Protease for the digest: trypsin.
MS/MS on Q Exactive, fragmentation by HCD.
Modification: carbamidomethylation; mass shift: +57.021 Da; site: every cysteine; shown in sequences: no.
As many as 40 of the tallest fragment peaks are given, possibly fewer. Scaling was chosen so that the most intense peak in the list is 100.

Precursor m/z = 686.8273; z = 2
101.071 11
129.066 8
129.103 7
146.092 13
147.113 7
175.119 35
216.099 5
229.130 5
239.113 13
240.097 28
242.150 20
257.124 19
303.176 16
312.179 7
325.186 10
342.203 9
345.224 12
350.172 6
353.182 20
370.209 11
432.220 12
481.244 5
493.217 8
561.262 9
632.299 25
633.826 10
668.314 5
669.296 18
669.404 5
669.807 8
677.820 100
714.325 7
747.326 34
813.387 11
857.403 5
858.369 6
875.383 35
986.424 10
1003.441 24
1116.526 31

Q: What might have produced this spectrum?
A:
1. QQLQQDAEEQR (0.99)

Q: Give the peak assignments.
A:
ion	m/z
a1+	101.07
y1+	175.12
a2+	229.13
b2-H2O+	239.11
b2-NH3+	240.10
int. QL	242.15
b2+	257.12
y2+	303.18
b3-NH3+	353.18
b3+	370.21
y3+	432.22
b4-NH3+	481.24
y8-H2O++	493.22
y4+	561.26
y5+	632.30
prec-H2O++	677.82
y6+	747.33
y7+	875.38
y8-NH3+	986.42
y8+	1003.44
y9+	1116.53